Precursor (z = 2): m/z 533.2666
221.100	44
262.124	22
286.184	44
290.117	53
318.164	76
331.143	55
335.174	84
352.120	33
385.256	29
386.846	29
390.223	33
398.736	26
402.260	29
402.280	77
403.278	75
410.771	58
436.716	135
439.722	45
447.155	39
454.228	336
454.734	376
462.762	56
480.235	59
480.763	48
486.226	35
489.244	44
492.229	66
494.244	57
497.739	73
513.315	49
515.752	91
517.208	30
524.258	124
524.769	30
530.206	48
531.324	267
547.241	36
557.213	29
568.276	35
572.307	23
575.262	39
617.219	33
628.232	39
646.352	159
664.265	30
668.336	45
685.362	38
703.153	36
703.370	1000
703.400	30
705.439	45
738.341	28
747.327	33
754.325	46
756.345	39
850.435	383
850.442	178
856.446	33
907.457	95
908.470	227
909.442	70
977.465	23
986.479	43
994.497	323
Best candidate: ASGFGDEVKR
How sure: confident
Formula: C45H72N14O16 | Precursor mass error: -6.0 ppm | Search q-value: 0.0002 | Protein match: Glutamyl-tRNA(Gln) amidotransferase subunit A (gatA, B8GZJ5) | Organism: Caulobacter vibrioides | Precursor neutral mass: 1064.519 Da | Order taken from the database: V8-R10
Fragment assignments: y(2)-NH3 (286.18); y(3)-NH3 (385.26); y(3) (402.28); y(8)^2 (454.23); y(8)^2+i (454.73); y(9)-NH3^2 (489.24); y(4)-H2O (513.32); b(6)-H2O (517.21); parent-H2O^2 (524.26); y(4) (531.32); y(5) (646.35); b(7) (664.27); y(6)-H2O (685.36); y(6) (703.37); y(7) (850.44); y(8) (907.46); y(9)-NH3 (977.47); y(9) (994.50)

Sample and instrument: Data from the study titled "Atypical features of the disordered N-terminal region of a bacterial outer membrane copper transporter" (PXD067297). Sample origin: Caulobacter vibrioides NA1000. Sample conditions: strain: NA1000; medium: PYE. The digestion used trypsin. Acquired on timsTOF Pro.